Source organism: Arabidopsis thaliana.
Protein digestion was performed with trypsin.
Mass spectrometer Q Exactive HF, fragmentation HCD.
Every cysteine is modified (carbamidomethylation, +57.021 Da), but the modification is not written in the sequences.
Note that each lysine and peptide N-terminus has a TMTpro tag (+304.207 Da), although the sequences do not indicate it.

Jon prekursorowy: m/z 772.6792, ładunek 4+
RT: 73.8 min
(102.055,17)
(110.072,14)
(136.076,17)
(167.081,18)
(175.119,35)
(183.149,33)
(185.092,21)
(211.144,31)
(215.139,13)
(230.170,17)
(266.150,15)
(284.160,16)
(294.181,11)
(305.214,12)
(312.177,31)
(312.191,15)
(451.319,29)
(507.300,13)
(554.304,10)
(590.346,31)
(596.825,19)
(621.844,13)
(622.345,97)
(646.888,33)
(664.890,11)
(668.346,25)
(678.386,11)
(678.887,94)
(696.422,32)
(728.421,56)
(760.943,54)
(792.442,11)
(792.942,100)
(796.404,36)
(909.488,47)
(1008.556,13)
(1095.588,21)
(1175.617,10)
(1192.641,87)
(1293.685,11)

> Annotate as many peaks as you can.
102.06 is immonium E; 110.07 is immonium H; 167.08 is internal PS-H2O; 175.12 is y1; 183.15 is internal PL-CO; 185.09 is internal PS; 211.14 is internal PL; 215.14 is internal LT; 266.15 is internal PSV-H2O; 284.16 is internal PSV; 294.18 is internal PLT-H2O; 305.21 is tag ion; 312.18 is y2; 312.19 is internal PLT; 507.30 is b3^2; 554.30 is y4; 596.83 is y10^2; 622.35 is b5^2; 668.35 is y5; 678.89 is b6^2; 728.42 is b7^2; 792.44 is internal KETE; 792.94 is b8^2; 796.40 is y6; 909.49 is y7; 1008.56 is y8; 1095.59 is y9; 1175.62 is y10-NH3; 1192.64 is y10; 1293.69 is y11

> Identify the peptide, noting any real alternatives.
1. M[Oxidation]KETEIVEPLTPSVLQNLEHR 0.99

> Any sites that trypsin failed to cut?
missed=1; after K2.

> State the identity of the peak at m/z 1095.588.
m/z 1095.588 is y9: the last 9 residues (SVLQNLEHR), charge 1+.

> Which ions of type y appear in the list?
y1, y2, y4, y5, y6, y7, y8, y9, y10 and y11.

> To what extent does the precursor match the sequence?
With a calculated m/z of 772.6806, the error comes to -1.8 ppm.